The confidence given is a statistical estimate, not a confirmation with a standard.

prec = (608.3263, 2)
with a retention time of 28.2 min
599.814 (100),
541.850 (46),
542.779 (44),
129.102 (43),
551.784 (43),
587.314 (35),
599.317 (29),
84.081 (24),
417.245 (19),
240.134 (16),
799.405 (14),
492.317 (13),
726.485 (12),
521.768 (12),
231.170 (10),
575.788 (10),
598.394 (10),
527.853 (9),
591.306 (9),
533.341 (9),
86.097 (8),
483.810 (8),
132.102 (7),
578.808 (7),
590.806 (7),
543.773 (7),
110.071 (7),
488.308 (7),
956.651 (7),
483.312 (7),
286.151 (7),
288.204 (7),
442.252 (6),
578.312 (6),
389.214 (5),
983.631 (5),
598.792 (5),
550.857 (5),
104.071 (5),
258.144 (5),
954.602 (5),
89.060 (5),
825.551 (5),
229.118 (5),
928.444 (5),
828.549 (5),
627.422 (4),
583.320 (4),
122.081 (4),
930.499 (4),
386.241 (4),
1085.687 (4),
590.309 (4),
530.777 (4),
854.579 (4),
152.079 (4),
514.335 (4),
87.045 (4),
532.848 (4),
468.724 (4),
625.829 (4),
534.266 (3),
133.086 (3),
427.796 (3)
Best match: REREVEERL - 99%
Modified residues: none
Share of listed intensity explained: 34%
Precursor neutral mass: 1214.638 Da
Interpreted peaks: imm(L/I) 86.097 | y1+ 132.102 | b2+ 286.151 | y2+ 288.204 | y3+ 417.245 | b3+ 442.252 | b8-NH3++ 534.266 | b8++ 542.779 | prec-H2O++ 599.317 | prec-NH3++ 599.814 | b6+ 799.405 | b7+ 928.444 | y7+ 930.499

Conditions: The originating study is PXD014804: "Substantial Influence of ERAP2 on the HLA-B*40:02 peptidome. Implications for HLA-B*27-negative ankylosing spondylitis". Sample source (organism): Homo sapiens. The study asks how the aminopeptidase ERAP2 shapes the peptide repertoire presented by HLA-B*40:02, an MHC class I allele linked to ankylosing spondylitis. HLA-B*40:02-bound peptides from wild-type and CRISPR ERAP2-knockout C1R-B*40:02 transfectant cells were compared by label-free quantitative LC-MS/MS, with three independent preparations per cell line. Recorded for this sample: strain: HMy2.C1R transfected with HLA-B*40:02; material: B lymphoblastoid cells; extract: HLA class I-bound peptides (W6/32 immunoaffinity, acid elution). Prep note: protease digestion skipped. Spectra from Q Exactive, fragmentation method HCD.